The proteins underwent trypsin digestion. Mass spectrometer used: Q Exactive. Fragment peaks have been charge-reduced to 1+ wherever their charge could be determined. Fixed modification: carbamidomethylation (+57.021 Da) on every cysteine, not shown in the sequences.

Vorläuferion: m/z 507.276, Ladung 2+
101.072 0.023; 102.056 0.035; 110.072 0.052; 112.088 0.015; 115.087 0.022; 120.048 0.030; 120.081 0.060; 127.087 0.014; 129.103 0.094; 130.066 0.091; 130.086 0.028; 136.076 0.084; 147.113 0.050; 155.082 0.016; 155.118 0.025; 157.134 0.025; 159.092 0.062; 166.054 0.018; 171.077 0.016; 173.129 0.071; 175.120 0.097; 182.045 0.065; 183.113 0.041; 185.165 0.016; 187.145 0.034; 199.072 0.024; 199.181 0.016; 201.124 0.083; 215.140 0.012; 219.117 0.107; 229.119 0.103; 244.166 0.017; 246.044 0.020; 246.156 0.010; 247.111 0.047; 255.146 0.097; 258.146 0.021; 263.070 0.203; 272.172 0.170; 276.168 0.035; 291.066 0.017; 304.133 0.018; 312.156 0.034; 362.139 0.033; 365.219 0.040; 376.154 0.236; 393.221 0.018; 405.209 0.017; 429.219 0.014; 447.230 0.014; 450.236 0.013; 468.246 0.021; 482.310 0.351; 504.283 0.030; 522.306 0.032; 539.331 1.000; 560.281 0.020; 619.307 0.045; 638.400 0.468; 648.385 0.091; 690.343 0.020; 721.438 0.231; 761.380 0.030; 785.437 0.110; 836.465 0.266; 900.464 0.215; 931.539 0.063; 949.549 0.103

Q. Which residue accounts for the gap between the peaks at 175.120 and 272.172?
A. Observed 97.052, residue mass 97.053, matched to proline (P).

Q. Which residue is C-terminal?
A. Arginine, i.e. R.

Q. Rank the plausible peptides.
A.
* IDM[Oxidation]VGPLPR (prob. 99%)

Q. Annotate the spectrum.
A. 539.331 [y_5], 638.400 [y_6], 482.310 [y_4], 836.465 [y_8-CH4SO], 376.154 [b_3], 721.438 [y_7-CH4SO], 900.464 [y_8], 263.070 [internal DM[Oxidation]], 272.172 [y_2], 785.437 [y_7], 219.117 [internal M[Oxidation]V-CO], 229.119 [b_2], 175.120 [y_1], 255.146 [y_2-NH3], 201.124 [a_2], 247.111 [internal M[Oxidation]V], 365.219 [internal GPLP], 312.156 [b_3-CH4SO], 362.139 [internal DM[Oxidation]V], 522.306 [y_5-NH3], 468.246 [b_5-CH4SO], 304.133 [internal M[Oxidation]VG], 393.221 [y_7++], 155.082 [internal GP], 112.088 [immonium R-NH3], 127.087 [internal GP-CO]